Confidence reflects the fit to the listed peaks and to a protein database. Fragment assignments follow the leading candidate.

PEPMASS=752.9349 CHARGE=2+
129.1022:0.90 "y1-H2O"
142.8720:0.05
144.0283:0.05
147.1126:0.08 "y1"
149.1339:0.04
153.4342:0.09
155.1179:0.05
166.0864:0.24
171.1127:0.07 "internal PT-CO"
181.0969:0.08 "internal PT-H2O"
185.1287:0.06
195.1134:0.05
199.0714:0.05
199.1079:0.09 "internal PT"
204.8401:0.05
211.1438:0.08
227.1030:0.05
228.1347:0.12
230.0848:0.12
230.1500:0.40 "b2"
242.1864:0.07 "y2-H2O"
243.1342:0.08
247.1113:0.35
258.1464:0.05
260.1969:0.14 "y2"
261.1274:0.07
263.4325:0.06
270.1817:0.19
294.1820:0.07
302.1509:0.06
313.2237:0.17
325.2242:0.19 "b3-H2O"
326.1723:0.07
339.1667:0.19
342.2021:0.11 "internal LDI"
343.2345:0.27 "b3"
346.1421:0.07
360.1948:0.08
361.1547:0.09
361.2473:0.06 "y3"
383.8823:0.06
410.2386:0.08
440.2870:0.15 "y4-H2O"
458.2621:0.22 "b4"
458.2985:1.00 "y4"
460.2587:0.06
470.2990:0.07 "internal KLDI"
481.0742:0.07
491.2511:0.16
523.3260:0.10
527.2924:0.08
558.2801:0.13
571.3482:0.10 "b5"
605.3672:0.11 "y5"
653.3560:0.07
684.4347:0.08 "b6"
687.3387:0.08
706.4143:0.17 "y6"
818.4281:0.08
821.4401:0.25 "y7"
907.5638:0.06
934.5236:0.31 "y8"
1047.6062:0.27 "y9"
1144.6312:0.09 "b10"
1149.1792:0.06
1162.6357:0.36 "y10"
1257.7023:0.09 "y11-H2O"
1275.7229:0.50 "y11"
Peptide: TKLDILDTFPTIK, 0.99
PTMs: none
Elemental formula: C70H117N15O21
Calculated mass: 1503.8548 Da
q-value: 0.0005
Protein: Adenylosuccinate synthetase (adss-1, P91134)
Location: 361-373
Precursor neutral mass: 1503.855 Da
Residues whose order the peaks leave open: T1-K2

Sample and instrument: The specimen is from Caenorhabditis elegans. Sample details: strain: syp-4::ha(ie29); gfp::cosa-1(meIs8); genotype: HA-tagged SYP-4, GFP-tagged COSA-1; material: meiotic nuclei from germline; time: young adult (48 hours after L1); medium: peptone-enriched nematode growth medium with E. coli OP50; treatment: bait: anti-HA antibody (SYP-4::HA); extract: anti-HA immunoprecipitation, in-gel digestion. Enzyme used for proteolysis: chymotrypsin.